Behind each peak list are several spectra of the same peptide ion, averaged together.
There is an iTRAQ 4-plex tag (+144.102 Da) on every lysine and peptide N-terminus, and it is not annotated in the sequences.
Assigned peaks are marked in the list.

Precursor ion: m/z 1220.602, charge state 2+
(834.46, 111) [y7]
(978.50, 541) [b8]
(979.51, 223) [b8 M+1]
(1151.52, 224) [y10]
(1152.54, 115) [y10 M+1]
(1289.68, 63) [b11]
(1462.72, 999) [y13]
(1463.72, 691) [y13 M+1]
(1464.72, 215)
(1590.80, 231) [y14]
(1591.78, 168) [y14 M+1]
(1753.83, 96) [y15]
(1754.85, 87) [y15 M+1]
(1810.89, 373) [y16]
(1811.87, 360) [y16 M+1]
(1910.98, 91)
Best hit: MPSAVGYQPTLSTEMGTLQER (prob. 90%)
Molecular formula: C101[13C]3H170N27[15N]O35S2 | Source protein: ATP synthase subunit beta, chloroplastic (atpB, P19366) | Residues: 292-312 | Organism: Arabidopsis thaliana

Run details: Sample origin: Arabidopsis thaliana. Fragmentation technique: CID. Fragment tolerance: 0.5 m/z.